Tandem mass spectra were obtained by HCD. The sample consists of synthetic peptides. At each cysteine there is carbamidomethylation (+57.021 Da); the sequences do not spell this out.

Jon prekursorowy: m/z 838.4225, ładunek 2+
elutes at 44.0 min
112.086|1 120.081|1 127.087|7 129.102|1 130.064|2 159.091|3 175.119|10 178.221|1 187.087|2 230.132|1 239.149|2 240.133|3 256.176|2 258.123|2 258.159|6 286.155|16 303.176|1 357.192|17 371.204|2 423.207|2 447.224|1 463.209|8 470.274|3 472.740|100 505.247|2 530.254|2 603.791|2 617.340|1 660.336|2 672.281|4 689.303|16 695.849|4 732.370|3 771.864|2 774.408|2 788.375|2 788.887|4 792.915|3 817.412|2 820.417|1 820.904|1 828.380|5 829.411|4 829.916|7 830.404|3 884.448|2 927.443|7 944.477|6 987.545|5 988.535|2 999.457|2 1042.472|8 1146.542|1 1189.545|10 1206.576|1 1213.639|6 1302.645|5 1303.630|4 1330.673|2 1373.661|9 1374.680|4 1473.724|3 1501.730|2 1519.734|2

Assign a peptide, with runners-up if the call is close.
VWALFDVRPECQR (0.99)

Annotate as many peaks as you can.
  175.119 y1
  303.176 y2
  463.209 y3
  689.303 y5
  423.207 y6++
  944.477 y7
  472.740 y7++
  530.254 y8++
  1206.576 y9
  603.791 y9++
  660.336 y10++
  695.849 y11++
  788.887 y12++
  286.155 b2
  357.192 b3
  470.274 b4
  617.340 b5
  732.370 b6
  987.545 b8
  1213.639 b10
  1373.661 b11
  1501.730 b12
  672.281 y5-NH3
  828.380 y6-NH3
  927.443 y7-NH3
  1042.472 y8-NH3
  1189.545 y9-NH3
  1302.645 y10-NH3
  258.159 a2
  1473.724 a12
  829.411 parent-H2O++
  829.916 parent-NH3++
  256.176 internal VR
  258.123 internal WA
  371.204 internal DVR
  447.224 internal ALFD
  112.086 immonium R-NH3
  120.081 immonium F
  159.091 immonium W

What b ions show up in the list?
b2, b3, b4, b5, b6, b8, b10, b11 and b12.